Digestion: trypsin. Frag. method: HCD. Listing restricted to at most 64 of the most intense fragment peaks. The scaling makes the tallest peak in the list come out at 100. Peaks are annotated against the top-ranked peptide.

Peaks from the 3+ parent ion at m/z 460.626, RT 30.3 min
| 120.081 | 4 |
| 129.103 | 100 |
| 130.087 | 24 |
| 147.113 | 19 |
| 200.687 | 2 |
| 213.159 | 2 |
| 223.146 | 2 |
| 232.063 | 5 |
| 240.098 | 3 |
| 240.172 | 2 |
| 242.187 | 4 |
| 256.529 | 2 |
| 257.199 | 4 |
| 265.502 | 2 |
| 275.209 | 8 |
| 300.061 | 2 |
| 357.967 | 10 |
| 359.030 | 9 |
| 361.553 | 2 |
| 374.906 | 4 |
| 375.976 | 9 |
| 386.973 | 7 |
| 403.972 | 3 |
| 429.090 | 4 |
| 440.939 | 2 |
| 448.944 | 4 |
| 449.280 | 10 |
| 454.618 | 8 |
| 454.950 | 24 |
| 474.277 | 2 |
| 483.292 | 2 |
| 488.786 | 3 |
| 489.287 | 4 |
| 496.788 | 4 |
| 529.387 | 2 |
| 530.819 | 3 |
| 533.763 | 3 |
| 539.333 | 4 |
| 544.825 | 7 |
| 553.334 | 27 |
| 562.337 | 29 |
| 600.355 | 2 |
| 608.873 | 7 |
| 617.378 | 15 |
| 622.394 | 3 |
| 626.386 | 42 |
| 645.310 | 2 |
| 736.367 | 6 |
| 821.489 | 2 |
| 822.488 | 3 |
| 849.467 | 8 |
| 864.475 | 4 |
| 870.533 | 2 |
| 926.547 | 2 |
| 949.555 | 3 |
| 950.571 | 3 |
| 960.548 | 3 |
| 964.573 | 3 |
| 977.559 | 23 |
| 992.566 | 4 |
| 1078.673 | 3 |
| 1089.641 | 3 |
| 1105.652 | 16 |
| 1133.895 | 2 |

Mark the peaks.
120.081 = imm(F) | 129.103 = b2^2+ | 130.087 = y1-NH3 | 147.113 = y1 | 240.172 = b2-NH3 | 242.187 = int(LK) | 257.199 = b2 | 275.209 = y2 | 454.618 = precursor-H2O^3+ | 454.950 = precursor-NH3^3+ | 496.788 = b8^2+ | 544.825 = b9-NH3^2+ | 553.334 = b9^2+ | 562.337 = y9^2+ | 608.873 = b10-NH3^2+ | 617.378 = b10^2+ | 622.394 = y5 | 626.386 = y10^2+ | 964.573 = a8 | 992.566 = b8 | 1105.652 = b9

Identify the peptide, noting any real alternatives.
KKFRTPSFLKK
Conf.: confident, 98%

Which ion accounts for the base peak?
The identity of the m/z 129.103 peak is b2^2+: the first 2 residues (KK), charge 2+.